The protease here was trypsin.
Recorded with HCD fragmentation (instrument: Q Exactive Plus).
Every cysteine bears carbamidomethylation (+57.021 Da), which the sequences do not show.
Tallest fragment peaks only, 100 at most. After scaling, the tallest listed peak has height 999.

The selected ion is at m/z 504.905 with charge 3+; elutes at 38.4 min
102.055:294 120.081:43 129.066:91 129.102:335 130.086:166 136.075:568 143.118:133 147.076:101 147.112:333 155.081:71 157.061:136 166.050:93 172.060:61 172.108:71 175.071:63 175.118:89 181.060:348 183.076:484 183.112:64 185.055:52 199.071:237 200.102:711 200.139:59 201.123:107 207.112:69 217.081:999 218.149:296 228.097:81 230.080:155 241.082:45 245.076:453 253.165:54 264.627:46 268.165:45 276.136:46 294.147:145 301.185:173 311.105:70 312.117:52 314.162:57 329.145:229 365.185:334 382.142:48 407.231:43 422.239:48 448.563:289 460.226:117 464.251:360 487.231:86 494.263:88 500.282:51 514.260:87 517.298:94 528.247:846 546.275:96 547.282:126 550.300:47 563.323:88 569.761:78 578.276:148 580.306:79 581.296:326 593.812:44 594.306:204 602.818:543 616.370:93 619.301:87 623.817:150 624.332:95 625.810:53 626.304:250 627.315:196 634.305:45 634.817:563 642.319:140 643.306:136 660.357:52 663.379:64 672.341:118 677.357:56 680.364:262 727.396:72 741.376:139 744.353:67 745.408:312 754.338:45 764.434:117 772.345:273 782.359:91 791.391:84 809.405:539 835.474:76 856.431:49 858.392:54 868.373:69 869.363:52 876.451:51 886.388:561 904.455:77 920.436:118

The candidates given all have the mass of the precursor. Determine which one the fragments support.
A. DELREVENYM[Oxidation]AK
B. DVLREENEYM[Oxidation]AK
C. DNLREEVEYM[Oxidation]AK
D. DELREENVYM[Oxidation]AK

Option D: DELREENVYM[Oxidation]AK.

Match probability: 99%
Annotated peaks: 102.06 = Imm-E, 129.10 = y1-18, 130.09 = y1-17, 136.08 = Imm-Y, 147.11 = y1, 200.14 = y2-18, 201.12 = y2-17, 217.08 = a2, 218.15 = y2, 245.08 = b2, 264.63 = y4^2+, 301.19 = y3-64, 314.16 = y5^2+, 365.19 = y3, 382.14 = int YM[Oxidation]A, 464.25 = y4-64, 514.26 = b4, 528.25 = y4, 546.28 = y9-64^2+, 569.76 = y9-17^2+, 578.28 = y9^2+, 602.82 = y10-64^2+, 625.81 = y10-18^2+, 626.30 = y10-17^2+, 627.32 = y5, 634.82 = y10^2+, 643.31 = b5, 677.36 = y6-64, 744.35 = a6, 754.34 = b6-18, 772.35 = b6, 858.39 = a7, 868.37 = b7-18, 869.36 = b7-17, 886.39 = b7